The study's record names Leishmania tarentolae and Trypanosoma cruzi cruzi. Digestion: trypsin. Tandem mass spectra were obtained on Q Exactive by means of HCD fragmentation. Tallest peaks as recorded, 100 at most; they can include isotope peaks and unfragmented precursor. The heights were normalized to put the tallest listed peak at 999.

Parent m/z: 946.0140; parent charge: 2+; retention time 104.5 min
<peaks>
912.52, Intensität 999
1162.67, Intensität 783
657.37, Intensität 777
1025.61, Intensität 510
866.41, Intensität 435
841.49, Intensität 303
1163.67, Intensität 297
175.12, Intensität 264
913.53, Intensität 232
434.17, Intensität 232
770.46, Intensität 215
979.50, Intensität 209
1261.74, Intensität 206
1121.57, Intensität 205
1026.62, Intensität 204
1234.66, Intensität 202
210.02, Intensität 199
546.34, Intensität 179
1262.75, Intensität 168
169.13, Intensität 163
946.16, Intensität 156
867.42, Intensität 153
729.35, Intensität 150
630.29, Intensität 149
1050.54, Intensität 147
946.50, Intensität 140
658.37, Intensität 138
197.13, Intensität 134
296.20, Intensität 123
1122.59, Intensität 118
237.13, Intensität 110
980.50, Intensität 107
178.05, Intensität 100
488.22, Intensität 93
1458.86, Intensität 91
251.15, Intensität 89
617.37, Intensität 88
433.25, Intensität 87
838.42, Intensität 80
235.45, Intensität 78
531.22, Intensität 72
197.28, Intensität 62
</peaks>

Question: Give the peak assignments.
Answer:
175.12  y1
657.37  y6
770.46  y7
841.49  y8
912.52  y9
1025.61  y10
1162.67  y11
1261.74  y12
434.17  b4
531.22  b5
630.29  b6
729.35  b7
866.41  b8
979.50  b9
1050.54  b10
1121.57  b11
1234.66  b12
838.42  a8
169.13  internal-PV-CO
197.13  internal-PV
237.13  internal-VH
251.15  internal-HI
296.20  internal-PVV
433.25  internal-PVVH
546.34  internal-PVVHI
617.37  internal-PVVHIA
658.37  y6 isotope
867.42  b8 isotope
913.53  y9 isotope
980.50  b9 isotope
1026.62  y10 isotope
1163.67  y11 isotope
1262.75  y12 isotope

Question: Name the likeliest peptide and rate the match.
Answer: FGNDPVVHIAALPASVQR
Confidence: confident, 99%

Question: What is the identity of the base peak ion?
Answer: mz=912.52; ion=y9; description=the last 9 residues (AALPASVQR), charge 1+

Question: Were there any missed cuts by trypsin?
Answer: No.

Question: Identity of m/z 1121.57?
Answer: m/z 1121.57 is identified as b11, representing the first 11 residues (FGNDPVVHIAA), charge 1+.

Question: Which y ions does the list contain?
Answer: y1, y6, y7, y8, y9, y10, y11 and y12.